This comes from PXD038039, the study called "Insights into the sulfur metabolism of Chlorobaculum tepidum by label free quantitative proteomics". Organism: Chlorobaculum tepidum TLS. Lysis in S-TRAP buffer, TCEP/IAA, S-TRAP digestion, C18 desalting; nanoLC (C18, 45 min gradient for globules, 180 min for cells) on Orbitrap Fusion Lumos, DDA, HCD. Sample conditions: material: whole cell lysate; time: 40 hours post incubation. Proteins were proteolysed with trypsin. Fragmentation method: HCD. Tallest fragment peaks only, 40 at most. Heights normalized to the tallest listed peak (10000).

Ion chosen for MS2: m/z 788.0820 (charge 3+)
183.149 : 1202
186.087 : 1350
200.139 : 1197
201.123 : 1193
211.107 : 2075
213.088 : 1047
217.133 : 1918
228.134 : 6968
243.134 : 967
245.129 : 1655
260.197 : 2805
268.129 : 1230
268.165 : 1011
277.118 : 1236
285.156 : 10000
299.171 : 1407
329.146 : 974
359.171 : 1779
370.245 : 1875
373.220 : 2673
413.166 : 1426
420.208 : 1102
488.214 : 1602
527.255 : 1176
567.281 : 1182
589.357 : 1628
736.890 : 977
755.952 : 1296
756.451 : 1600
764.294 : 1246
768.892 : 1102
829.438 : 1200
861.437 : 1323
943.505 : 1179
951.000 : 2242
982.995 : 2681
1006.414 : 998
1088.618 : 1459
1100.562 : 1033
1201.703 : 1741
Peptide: VQGLPFNEM(ox)EIEEKITDILK
Posterior probability: 0.90
Elemental formula: C105H172N24O35S
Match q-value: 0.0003
Organism: Chlorobaculum tepidum
Observed mass: 2361.224 Da
Assignments: int QG = 186.09 | a2 = 200.14 | b2-NH3 = 211.11 | int PF-CO = 217.13 | b2 = 228.13 | int EI = 243.13 | int PF = 245.13 | y2 = 260.20 | b3-NH3 = 268.13 | int GLP = 268.17 | b3 = 285.16 | int QGL = 299.17 | int PFN = 359.17 | int PFNE = 488.21 | y5 = 589.36 | int PFNEM(ox)E = 764.29 | y16-CH4SO++ = 951.00 | y16++ = 983.00 | y9 = 1088.62 | y10 = 1201.70